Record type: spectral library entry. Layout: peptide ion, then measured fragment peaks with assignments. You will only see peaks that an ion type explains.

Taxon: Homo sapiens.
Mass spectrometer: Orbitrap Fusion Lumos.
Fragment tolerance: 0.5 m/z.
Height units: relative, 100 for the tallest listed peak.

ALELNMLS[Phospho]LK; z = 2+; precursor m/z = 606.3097
129.19 Th / 9 <y1-H2O>
157.03 Th / 100 <a2>
185.10 Th / 75 <b2>
243.14 Th / 10 <y2-NH3>
296.29 Th / 8 <b3-H2O>
314.16 Th / 29 <b3>
329.19 Th / 12 <y3-H3PO4>
393.24 Th / 10 <y6 2+>
427.22 Th / 16 <y3 or b4>
442.35 Th / 26 <y4-H3PO4>
505.30 Th / 8 <y8-H2O 2+>
514.30 Th / 45 <y8 2+>
557.48 Th / 13 <precursor-H3PO4 2+>
573.34 Th / 11 <y5-H3PO4>
687.47 Th / 33 <y6-H3PO4>
785.54 Th / 14 <b7 or y6>
800.49 Th / 35 <y7-H3PO4>
898.54 Th / 17 <y7>
929.62 Th / 58 <y8-H3PO4>
930.63 Th / 13 <y8-H3PO4 isotope>
1009.53 Th / 13 <y8-H2O>
1027.68 Th / 39 <y8>
Assignment confidence: 0.99

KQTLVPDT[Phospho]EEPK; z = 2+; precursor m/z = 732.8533
129.10 Th / 40 <y1-H2O>
147.09 Th / 17 <y1>
226.12 Th / 16 <y2-H2O>
244.15 Th / 10 <y2>
373.24 Th / 21 <y3>
570.27 Th / 11 <b5>
649.35 Th / 9 <b6-H2O>
684.08 Th / 100 <precursor-H3PO4 2+>
700.47 Th / 17 <y6-H3PO4>
797.35 Th / 17 <y7-H3PO4>
896.40 Th / 9 <y8-H3PO4>
Assignment confidence: 0.95

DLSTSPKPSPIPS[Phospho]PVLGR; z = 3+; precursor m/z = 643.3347
175.18 Th / 7 <y1>
201.10 Th / 51 <a2>
229.16 Th / 21 <b2>
232.14 Th / 7 <y2>
271.23 Th / 9 <y5 2+>
316.08 Th / 9 <b3>
328.18 Th / 7 <y3-NH3>
345.26 Th / 9 <y3>
399.28 Th / 12 <b4-H2O>
403.22 Th / 100 <y7 2+>
524.33 Th / 7 <y5-NH3>
541.34 Th / 50 <y5>
572.39 Th / 7 <y17-H3PO4 3+>
707.45 Th / 77 <y7-H3PO4 or y14-H3PO4 2+>
713.24 Th / 10 <y13 2+>
756.59 Th / 8 <y14 2+>
801.57 Th / 22 <y16-H3PO4 2+>
805.57 Th / 16 <y7>
850.56 Th / 9 <y16 2+>
913.48 Th / 21 <b9>
1123.76 Th / 42 <b11>
Assignment confidence: 0.99